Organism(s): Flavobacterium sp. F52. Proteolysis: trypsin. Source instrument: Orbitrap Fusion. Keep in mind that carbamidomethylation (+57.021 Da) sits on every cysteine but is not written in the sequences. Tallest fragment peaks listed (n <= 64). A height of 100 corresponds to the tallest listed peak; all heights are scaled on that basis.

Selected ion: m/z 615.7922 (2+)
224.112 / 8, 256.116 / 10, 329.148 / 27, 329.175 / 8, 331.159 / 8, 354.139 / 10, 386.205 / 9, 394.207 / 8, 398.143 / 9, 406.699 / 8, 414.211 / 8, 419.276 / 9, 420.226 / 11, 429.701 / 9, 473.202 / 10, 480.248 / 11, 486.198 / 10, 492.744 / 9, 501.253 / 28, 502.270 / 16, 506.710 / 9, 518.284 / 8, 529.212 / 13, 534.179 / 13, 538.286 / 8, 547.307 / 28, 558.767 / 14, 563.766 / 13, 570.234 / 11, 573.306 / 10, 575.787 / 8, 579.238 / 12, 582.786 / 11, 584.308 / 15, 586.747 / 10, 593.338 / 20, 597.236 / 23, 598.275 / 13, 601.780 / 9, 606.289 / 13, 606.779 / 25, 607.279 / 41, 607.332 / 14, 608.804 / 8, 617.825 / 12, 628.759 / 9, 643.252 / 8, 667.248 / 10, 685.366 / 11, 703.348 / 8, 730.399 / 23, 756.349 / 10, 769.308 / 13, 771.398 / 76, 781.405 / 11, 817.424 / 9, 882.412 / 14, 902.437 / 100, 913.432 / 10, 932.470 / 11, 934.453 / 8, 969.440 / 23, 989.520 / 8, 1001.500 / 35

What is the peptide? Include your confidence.
NDVMSHEASLK [near certain, 99%]

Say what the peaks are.
902.437 [y8], 771.398 [y7], 607.279 [parent-NH3 2+], 1001.500 [y9], 547.307 [y5], 501.253 [y9 2+], 329.148 [b3], 606.779 [parent-H2O 2+], 558.767 [y10 2+], 529.212 [b5-H2O], 667.248 [b6-NH3], 354.139 [internal SHE], 486.198 [b9 2+], 492.744 [y9-NH3 2+], 386.205 [y7 2+]